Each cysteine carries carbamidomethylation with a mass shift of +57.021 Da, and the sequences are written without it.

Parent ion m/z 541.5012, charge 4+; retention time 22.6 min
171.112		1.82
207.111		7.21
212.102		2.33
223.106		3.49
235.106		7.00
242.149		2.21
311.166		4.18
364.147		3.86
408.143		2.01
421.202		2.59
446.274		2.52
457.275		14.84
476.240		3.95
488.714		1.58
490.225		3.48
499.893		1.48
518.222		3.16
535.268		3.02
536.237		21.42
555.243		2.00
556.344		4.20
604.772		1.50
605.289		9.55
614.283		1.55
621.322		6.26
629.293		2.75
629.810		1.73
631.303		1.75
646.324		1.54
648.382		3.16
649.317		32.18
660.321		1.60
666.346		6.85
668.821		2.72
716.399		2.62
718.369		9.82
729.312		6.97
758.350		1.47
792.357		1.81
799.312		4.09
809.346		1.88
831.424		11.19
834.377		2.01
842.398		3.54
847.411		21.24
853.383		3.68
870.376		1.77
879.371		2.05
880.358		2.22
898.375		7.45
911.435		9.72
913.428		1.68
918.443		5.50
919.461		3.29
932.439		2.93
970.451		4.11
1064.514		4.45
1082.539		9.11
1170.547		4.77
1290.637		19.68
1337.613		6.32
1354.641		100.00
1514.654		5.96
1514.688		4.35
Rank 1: KYEDICPSTHNM(ox)DVPNVK
Certainty: very strong
Mods: oxidation on M12; Mass error: -0.7 ppm; Explained intensity: 55%; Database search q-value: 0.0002; Protein match: Eukaryotic translation initiation factor 5A (eEF5, Q9GU68); Residues: 69-86; Organism: Drosophila melanogaster; Order not fixed by the main ion series: K1-E3, N11-D13, P15-K18
Fragment annotation: 212.102 int PN; 421.202 b3; 457.275 y4; 488.714 b8-NH3 2+; 518.222 b4-H2O; 535.268 y9 2+; 536.237 b4; 556.344 y5; 621.322 a5; 629.293 y11 2+; 631.303 b5-H2O; 649.317 b5; 668.821 y12-H2O 2+; 809.346 b6; 932.439 y8; 1170.547 y10; 1290.637 y12-CH4SO; 1337.613 y12-NH3; 1354.641 y12; 1514.688 y13
Probable second peptide in the scan: YAELETEAR (2+), giving 235.106 b2; 364.147 b3; 605.289 y5; 718.369 y6; 847.411 y7; 918.443 y8

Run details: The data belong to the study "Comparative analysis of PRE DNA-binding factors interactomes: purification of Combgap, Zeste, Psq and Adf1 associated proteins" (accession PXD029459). This one is from Drosophila melanogaster. Conditions of this sample: strain: S2 cells; material: nuclear extract; extract: immunoprecipitation eluate. The digestion used trypsin. Analysis was carried out on Orbitrap Fusion Lumos.